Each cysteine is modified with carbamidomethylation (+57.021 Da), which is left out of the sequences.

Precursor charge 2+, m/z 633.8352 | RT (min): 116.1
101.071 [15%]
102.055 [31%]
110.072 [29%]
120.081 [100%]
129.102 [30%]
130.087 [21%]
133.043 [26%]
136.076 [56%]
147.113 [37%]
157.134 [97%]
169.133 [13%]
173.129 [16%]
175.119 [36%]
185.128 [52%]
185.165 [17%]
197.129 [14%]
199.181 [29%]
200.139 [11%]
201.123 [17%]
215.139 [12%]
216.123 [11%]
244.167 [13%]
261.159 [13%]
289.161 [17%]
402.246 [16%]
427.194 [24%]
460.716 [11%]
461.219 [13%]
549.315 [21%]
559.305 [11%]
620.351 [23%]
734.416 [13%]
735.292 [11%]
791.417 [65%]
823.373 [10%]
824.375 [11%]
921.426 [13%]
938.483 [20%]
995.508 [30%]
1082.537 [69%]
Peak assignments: y1 +R 175.119, y2 +N 289.161, y3 +L 402.246, y4 +F 549.315, y5 +A 620.351, y7 +GN 791.417, y8 +F 938.483, y9 +G 995.508, y10 +S 1082.537, b2 +AL 185.128, a2 157.134, a3 244.167, int LS-CO 173.129, int LS 201.123, int FL 261.159, F immonium 120.081
Rank 1: ALSGFGNAFLNR (confidence 0.99)
PTMs: none | Formula: C57H87N17O16 | Precursor mass error: +3.3 ppm | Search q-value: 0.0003 | Residues the ladder does not order: A1-L2, G6-N7

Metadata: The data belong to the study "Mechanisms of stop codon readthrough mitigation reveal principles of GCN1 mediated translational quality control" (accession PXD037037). The study covers Caenorhabditis elegans and Homo sapiens. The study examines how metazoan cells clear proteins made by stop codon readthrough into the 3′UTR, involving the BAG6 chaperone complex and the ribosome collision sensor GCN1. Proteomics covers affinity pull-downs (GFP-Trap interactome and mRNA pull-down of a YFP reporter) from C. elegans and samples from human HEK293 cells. The proteins underwent trypsin digestion. Recorded with HCD fragmentation (instrument: Q Exactive HF).